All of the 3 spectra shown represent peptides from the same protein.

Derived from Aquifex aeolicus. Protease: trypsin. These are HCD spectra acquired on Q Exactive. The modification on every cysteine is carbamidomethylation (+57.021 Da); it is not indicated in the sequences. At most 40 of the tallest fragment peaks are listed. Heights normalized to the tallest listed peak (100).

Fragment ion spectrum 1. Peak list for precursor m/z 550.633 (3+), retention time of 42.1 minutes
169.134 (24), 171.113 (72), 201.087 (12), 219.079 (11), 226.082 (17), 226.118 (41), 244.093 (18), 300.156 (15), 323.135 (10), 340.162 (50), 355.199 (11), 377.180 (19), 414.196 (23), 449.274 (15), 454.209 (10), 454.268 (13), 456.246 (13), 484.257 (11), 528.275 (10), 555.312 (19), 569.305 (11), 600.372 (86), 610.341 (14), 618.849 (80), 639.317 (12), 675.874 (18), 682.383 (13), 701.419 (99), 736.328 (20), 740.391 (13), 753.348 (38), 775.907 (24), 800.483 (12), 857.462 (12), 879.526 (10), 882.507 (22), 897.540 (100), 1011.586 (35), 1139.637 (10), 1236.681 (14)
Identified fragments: 897.54: y8, 701.42: y6, 600.37: y5, 618.85: y11^2, 171.11: b2, 340.16: int. NPQ, 226.12: int. PQ, 753.35: b7, 1011.59: y9, 775.91: y14^2, 414.20: b4, 736.33: b7-17, 675.87: y12^2, 244.09: int. EN, 226.08: int. EN-18, 449.27: y8^2, 300.16: b3, 610.34: y11-17^2, 1236.68: y11, 454.27: int. PEKV, 740.39: y13^2, 456.25: int. TPEK, 800.48: y7, 201.09: int. AE, 639.32: b6, 355.20: int. PEK, 879.53: y8-18, 1139.64: y10
Best candidate: VAENPQNPVTPEKVK 99%

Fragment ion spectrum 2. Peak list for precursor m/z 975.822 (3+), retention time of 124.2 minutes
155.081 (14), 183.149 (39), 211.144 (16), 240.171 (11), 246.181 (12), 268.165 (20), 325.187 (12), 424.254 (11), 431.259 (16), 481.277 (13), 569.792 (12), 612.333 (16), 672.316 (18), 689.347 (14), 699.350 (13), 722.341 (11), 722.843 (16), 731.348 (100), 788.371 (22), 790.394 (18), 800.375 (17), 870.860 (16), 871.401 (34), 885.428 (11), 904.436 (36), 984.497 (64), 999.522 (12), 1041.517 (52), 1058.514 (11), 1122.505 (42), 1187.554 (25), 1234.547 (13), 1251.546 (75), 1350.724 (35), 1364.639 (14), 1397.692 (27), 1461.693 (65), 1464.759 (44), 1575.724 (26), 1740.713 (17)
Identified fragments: 731.35: y13^2, 1251.55: y11, 1461.69: y13, 984.50: b9, 1041.52: b10, 1464.76: b14, 1122.51: y10, 183.15: int. PI-28, 904.44: y8, 1350.72: b13, 871.40: b8, 1397.69: y13-64, 1575.72: y14, 1187.55: y11-64, 788.37: y14^2, 268.17: int. LGP, 790.39: y7, 672.32: b6, 800.38: b7, 431.26: y4, 211.14: int. PI, 722.84: y13-17^2, 689.35: y6, 1364.64: y12, 155.08: int. GP, 699.35: y13-64^2, 246.18: y2, 569.79: b11^2, 325.19: int. NPI, 885.43: y16-18^2, 424.25: int. PIVN, 1058.51: y10-64, 722.34: y13-18^2
Best candidate: AKDVEEQALGPIVNPIEM[Oxidation]ANTEENAVK 99%

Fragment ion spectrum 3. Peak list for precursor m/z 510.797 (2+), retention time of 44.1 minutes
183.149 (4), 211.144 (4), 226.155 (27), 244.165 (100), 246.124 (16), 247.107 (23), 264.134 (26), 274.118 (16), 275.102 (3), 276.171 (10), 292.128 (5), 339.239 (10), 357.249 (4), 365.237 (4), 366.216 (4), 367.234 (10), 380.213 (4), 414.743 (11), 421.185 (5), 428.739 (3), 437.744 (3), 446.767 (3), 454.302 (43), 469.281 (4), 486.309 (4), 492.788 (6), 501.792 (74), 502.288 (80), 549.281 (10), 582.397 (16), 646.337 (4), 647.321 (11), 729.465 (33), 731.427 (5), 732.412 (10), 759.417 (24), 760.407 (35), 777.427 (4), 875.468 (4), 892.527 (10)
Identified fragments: 244.17: y2, 502.29: precursor-17^2, 501.79: precursor-18^2, 454.30: y4, 760.41: b6-17, 729.47: y6, 226.16: y2-18, 264.13: a2, 759.42: b6-18, 274.12: b2-18, 582.40: y5, 647.32: b5-17, 892.53: y7, 276.17: int. FK, 549.28: b4-18, 339.24: y3-18, 421.19: b3-18, 292.13: b2, 646.34: b5-18, 211.14: int. PL, 357.25: y3, 365.24: y6^2, 183.15: int. PL-28, 486.31: int. FKPL, 380.21: b6-18^2, 777.43: b6, 428.74: b7-18^2, 275.10: b2-17, 437.74: b7^2, 446.77: y7^2
Best candidate: QYFKPLPK 99%

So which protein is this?
Cytochrome c peroxidase (cpx, O66533).

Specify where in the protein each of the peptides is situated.
QYFKPLPK (32-39), VAENPQNPVTPEKVK (40-54), AKDVEEQALGPIVNPIEMANTEENAVK (120-146).

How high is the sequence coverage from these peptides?
The peptides cover 50 of the 355 residues, i.e. 14%.